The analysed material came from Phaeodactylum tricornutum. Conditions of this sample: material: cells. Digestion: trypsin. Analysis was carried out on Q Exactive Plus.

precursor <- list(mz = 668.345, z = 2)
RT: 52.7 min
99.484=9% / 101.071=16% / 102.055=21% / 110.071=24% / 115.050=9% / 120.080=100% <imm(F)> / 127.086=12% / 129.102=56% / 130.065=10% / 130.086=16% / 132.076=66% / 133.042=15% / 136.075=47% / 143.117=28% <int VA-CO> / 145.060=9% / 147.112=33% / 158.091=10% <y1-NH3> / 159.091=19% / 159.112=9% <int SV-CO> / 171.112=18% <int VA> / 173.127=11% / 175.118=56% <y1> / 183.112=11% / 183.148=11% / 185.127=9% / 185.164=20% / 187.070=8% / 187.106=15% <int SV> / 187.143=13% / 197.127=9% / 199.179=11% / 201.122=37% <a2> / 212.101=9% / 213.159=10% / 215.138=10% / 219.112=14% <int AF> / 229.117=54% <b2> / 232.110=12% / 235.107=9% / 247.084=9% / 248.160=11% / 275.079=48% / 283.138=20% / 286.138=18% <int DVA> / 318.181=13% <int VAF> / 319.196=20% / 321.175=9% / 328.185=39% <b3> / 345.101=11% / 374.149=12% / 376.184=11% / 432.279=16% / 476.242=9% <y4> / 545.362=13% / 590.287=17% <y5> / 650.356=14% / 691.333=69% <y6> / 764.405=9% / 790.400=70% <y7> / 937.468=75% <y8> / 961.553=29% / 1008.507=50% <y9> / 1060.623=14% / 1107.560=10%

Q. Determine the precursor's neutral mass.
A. Result 1334.675 Da; calc: (m/z − 1.00728) × 2.

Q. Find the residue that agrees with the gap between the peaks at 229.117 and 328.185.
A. The step is 99.068; valine (V) has residue mass 99.068 and matches it.

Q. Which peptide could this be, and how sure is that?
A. LDVAFVTNSVDR
Estimated confidence: 90%

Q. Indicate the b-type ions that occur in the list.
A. b2 and b3.

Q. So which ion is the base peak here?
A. The peak at m/z 120.080 belongs to imm(F), i.e. the immonium ion of phenylalanine.

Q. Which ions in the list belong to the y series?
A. y1, y4, y5, y6, y7, y8 and y9.

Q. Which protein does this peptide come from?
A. Ribosomal protein L5 (rpl5, A0A6G7IVM9), residues 152 to 163.